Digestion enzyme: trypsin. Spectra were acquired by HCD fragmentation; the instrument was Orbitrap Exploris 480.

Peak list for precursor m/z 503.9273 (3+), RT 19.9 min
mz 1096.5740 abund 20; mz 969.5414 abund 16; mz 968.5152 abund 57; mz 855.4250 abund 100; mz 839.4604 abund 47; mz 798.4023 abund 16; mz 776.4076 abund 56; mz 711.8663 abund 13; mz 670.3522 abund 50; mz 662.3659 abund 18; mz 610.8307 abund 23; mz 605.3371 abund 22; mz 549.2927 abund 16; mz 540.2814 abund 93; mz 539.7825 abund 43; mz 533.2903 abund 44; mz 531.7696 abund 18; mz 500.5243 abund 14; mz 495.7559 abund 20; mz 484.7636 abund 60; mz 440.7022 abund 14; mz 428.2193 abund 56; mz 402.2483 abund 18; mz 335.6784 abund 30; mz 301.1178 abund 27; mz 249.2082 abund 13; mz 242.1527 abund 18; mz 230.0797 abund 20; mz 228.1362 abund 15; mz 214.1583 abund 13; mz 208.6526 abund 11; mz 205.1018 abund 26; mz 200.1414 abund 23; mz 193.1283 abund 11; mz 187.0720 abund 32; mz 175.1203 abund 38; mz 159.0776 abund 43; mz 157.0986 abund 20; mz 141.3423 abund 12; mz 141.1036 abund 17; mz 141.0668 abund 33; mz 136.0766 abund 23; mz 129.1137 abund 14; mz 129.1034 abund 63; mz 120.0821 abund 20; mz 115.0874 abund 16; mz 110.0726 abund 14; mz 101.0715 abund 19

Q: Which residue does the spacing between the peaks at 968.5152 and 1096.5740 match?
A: Spacing 128.0588 -> glutamine (Q), residue mass 128.0586.

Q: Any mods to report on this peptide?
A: No.

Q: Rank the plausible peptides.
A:
* ADNLQLGQHMNIR, 0.99

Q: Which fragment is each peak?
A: 175.1203 y1 | 402.2483 y3 | 533.2903 y4 | 670.3522 y5 | 335.6784 y5(2+) | 798.4023 y6 | 855.4250 y7 | 428.2193 y7(2+) | 968.5152 y8 | 484.7636 y8(2+) | 1096.5740 y9 | 605.3371 y10(2+) | 187.0720 b2 | 301.1178 b3 | 540.2814 y9-17(2+) | 159.0776 a2 | 200.1414 internal NL-28 | 214.1583 internal LQ-28 | 228.1362 internal NL | 230.0797 internal DN | 242.1527 internal LQ | 101.0715 immonium Q | 110.0726 immonium H | 129.1137 immonium R